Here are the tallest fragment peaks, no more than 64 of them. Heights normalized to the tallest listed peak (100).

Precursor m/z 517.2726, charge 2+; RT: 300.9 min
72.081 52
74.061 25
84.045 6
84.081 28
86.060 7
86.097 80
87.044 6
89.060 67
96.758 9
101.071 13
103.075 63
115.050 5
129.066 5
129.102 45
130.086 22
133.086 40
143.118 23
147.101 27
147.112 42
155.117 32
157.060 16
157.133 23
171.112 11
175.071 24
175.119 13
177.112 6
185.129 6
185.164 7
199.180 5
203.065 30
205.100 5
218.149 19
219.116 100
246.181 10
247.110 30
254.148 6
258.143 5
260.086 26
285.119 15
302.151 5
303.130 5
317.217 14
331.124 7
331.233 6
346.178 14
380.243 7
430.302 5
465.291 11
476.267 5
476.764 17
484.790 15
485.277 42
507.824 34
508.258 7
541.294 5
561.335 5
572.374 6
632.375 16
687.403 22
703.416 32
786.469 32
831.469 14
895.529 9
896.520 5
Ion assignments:
m/z 147.112: y1 +K
m/z 218.149: y2 +A
m/z 331.233: y3 +L
m/z 561.335: y5 +VM
m/z 632.375: y6 +A
m/z 703.416: y7 +A
m/z 831.469: y9 +GA
m/z 203.065: b2 +SD
m/z 260.086: b3 +G
m/z 331.124: b4 +A
m/z 129.102: y1-H2O
m/z 130.086: y1-NH3
m/z 175.071: a2
m/z 303.130: a4
m/z 508.258: parent-H2O++
m/z 302.151: int. AVM
m/z 72.081: imm(V)
m/z 84.081: imm(K-NH3)
m/z 86.097: imm(L/I)
Matches:
1. SDGAAAVMLAK | secure, 99%
Formula: C43H76N12O15S
Theoretical neutral mass: 1032.5274 Da
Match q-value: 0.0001
Precursor neutral mass: 1032.531 Da
Order not shown by the fragments: S1-D2, V7-M8
Probably co-isolated: M[+15.9949]VVDAALAVK, 2+, precursor 516.79. Ions: y2 246.181, b2 247.110, y3 317.217, b3 346.178, y4 430.302, y6 572.374, y7 687.403, y8 786.469

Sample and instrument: The sample analysed here came from Trichoplax sp. H2. Experimental condition: material: whole animals. Digestion of the proteins employed trypsin. Instrument and fragmentation method: Q Exactive, HCD.